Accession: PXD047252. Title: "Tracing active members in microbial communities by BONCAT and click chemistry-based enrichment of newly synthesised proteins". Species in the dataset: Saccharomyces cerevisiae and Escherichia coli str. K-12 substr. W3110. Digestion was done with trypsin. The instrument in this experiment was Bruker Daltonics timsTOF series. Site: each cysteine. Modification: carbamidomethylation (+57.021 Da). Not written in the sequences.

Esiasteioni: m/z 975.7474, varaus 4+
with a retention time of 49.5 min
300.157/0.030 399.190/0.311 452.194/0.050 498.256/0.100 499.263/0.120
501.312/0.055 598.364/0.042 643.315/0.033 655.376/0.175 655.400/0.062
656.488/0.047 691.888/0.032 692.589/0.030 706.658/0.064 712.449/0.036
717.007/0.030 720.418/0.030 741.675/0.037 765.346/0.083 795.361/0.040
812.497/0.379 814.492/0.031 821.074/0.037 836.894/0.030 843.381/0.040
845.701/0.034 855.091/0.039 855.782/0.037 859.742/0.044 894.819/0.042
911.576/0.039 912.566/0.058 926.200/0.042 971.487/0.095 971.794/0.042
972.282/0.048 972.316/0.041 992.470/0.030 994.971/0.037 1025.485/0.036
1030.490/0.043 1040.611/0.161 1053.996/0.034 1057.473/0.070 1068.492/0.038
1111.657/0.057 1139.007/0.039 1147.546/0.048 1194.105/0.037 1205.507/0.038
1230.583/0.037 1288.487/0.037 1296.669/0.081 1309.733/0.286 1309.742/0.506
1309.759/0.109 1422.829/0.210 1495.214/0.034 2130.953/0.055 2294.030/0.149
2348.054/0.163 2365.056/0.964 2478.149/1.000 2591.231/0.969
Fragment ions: 501.312 -> y4, 812.497 -> y7, 911.576 -> y8, 1040.611 -> y9, 1111.657 -> y10, 1309.742 -> y12, 655.376 -> y12(2+), 1422.829 -> y13, 1194.105 -> y22(2+), 2130.953 -> b19, 2294.030 -> b20, 765.346 -> b20(3+), 2365.056 -> b21, 2478.149 -> b22, 2591.231 -> b23, 1495.214 -> b27(2+), 1057.473 -> b19-NH3(2+), 1139.007 -> b20-NH3(2+), 2348.054 -> b21-NH3, 1230.583 -> b22-H2O(2+), 971.487 -> precursor-NH3(4+), 300.157 -> int AEV, 399.190 -> int PTAE, 498.256 -> int PTAEV, 499.263 -> int LFHT
Proposed sequence: FAGDLFHTRPLEEEADTSNYALIPTAEVPLTNLVR
Est. probability: 90%
PTMs: none; Molecular formula: C175H271N45O56; Precursor error: -3.5 ppm; Explained intensity: 75%; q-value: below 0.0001; Taxon: Escherichia coli; Residues the ladder does not order: F1-E13, E14-N19, P24-T25, P29-T31, N32-R35